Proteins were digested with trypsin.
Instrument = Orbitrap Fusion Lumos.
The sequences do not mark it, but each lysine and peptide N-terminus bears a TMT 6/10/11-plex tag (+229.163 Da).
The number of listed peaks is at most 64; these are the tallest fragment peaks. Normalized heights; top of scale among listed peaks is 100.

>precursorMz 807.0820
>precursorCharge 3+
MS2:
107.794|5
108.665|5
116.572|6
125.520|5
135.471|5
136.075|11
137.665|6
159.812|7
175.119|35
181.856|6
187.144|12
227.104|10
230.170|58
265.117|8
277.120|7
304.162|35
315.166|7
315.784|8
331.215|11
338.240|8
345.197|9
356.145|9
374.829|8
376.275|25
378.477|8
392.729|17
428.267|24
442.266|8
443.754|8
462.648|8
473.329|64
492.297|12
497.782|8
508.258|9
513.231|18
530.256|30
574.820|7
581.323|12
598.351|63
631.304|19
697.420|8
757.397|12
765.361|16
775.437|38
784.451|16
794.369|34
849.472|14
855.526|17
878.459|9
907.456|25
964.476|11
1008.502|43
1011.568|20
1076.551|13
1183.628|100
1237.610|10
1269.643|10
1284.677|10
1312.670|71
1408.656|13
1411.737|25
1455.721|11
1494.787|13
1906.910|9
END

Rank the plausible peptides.
RPDVSVQGDEVTLYTPEER [almost certain]

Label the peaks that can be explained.
175.119 y1, 304.162 y2, 530.256 y4, 631.304 y5, 794.369 y6, 907.456 y7, 1008.502 y8, 1408.656 y12, 598.351 b3, 697.420 b4, 784.451 b5, 392.729 b5²⁺, 442.266 b6²⁺, 1183.628 b9, 1312.670 b10, 1411.737 b11, 513.231 y4-NH3, 581.323 b3-NH3, 497.782 b7-NH3²⁺, 1494.787 b12-H2O, 1284.677 a10, 227.104 internal PE, 265.117 internal YT, 315.166 internal SVQ, 356.145 internal PEE, 136.075 imm Y, 230.170 cleaved tag

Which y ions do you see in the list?
y1, y2, y4, y5, y6, y7, y8 and y12.